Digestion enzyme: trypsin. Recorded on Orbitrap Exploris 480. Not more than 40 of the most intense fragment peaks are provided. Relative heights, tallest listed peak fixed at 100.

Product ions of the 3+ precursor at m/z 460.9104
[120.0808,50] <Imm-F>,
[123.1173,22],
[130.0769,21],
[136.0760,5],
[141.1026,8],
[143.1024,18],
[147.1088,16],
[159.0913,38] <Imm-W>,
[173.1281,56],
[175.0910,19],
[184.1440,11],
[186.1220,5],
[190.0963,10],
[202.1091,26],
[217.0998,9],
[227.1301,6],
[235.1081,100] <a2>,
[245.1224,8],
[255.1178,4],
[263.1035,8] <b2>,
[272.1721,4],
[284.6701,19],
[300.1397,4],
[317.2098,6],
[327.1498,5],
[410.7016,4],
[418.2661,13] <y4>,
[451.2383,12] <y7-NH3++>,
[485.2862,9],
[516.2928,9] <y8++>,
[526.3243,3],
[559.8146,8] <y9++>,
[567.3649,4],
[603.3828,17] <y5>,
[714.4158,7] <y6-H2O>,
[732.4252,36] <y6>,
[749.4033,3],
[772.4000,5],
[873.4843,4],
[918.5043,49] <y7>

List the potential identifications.
DFSLWEK[+57.0215]TGLK, 90%

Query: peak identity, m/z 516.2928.
The signal at m/z 516.2928 is annotated y8++: the last 8 residues (LWEKTGLK), charge 2+.

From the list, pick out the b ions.
b2.

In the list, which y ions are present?
y4, y5, y6, y7, y8 and y9.